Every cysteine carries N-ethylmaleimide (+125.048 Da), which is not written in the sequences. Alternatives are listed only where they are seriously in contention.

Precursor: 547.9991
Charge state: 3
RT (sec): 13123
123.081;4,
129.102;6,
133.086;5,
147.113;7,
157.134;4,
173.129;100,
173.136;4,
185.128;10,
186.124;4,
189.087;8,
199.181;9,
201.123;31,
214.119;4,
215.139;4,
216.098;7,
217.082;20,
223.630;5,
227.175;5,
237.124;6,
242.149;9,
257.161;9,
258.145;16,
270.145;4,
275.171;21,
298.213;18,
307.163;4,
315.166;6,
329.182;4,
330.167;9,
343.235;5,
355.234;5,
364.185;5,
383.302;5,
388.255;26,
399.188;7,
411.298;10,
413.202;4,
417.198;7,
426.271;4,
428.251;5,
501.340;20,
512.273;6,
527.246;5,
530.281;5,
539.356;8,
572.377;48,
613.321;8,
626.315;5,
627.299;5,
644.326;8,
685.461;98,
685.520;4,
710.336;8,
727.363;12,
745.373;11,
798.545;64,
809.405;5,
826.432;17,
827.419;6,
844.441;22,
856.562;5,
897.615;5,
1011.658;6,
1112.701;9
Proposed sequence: SLSELTNVILALLQK - 0.99
Monoisotopic mass: 1640.9713 Da
Precursor error: +2.6 ppm
Explained intensity: 88%
Backbone bonds with an ion: 12 of 14
From protein: Protein claret segregational (ncd, P20480)
Residues: 602-616
Organism: Drosophila melanogaster
Neutral mass: 1640.975 Da
Order not fixed by the main ion series: S1-L2, S3-E4
Fragment annotation: 129.10 y1-H2O | 147.11 y1 | 157.13 int LA-CO | 173.13 a2 | 185.13 int LA | 186.12 int NV-CO | 189.09 int SE-CO | 199.18 int IL-CO | 201.12 b2 | 214.12 int NV | 215.14 int LT | 216.10 int TN | 217.08 int SE | 227.18 int IL | 242.15 int LQ | 257.16 y2-H2O | 258.15 y2-NH3 | 270.15 b3-H2O | 275.17 y2 | 298.21 int ILA | 315.17 int TNV | 329.18 int LTN | 330.17 int LSE | 343.24 y6++ | 355.23 int LLQ | 388.26 y3 | 399.19 b4-H2O | 411.30 int ILAL | 417.20 b4 | 426.27 int ALLQ | 428.25 int LTNV | 501.34 y4 | 512.27 b5-H2O | 530.28 b5 | 572.38 y5 | 613.32 b6-H2O | 685.46 y6 | 727.36 b7-H2O | 745.37 b7 | 798.55 y7 | 826.43 b8-H2O | 827.42 b8-NH3 | 844.44 b8 | 897.62 y8 | 1011.66 y9 | 1112.70 y10

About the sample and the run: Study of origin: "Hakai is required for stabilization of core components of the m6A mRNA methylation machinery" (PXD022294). The specimen is from Drosophila melanogaster. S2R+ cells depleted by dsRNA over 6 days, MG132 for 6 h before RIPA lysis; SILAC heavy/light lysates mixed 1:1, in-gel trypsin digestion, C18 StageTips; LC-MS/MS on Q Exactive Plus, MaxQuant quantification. Recorded for this sample: strain: S2R+; material: cells; genotype: control knockdown (lacZ dsRNA). Protease for the digest: trypsin. For these measurements the instrument was Q Exactive Plus and fragmentation was done by HCD.